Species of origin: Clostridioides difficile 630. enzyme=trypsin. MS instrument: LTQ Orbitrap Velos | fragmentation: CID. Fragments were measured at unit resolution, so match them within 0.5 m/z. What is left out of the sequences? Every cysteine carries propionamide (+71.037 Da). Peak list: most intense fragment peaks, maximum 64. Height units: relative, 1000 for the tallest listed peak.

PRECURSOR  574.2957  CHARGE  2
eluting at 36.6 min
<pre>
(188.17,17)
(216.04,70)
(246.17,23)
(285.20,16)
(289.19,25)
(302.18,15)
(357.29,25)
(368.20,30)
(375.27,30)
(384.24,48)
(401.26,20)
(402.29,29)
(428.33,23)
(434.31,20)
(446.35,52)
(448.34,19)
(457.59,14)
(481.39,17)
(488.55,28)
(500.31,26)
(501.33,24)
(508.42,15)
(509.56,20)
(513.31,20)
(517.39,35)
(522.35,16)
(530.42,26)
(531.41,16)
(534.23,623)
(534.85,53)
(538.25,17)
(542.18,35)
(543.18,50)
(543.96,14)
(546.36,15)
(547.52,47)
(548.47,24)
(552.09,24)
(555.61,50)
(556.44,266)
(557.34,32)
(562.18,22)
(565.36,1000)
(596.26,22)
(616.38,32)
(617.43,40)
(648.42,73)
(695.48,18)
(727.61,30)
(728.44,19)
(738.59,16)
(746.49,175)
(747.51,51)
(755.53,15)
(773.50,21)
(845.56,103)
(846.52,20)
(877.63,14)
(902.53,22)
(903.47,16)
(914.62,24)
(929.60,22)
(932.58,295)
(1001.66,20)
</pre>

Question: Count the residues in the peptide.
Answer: Length: 10 residues.

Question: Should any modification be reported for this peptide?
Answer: Nope.

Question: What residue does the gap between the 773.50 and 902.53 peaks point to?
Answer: Difference 129.03, in line with glutamate (E) (residue mass 129.04).

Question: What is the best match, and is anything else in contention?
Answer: NTSVEELEVK
Match confidence: 0.99
Competing matches: none found

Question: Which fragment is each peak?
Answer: 246.17 [y(2)], 375.27 [y(3)], 617.43 [y(5)], 746.49 [y(6)], 845.56 [y(7)], 932.58 [y(8)], 517.39 [y(9)++], 216.04 [b(2)], 402.29 [b(4)], 773.50 [b(7)], 902.53 [b(8)], 357.29 [y(3)-H2O], 914.62 [y(8)-H2O], 384.24 [b(4)-H2O], 513.31 [b(5)-H2O], 565.36 [parent-H2O++], 747.51 [y(6) M+1], 846.52 [y(7) M+1], 903.47 [b(8) M+1]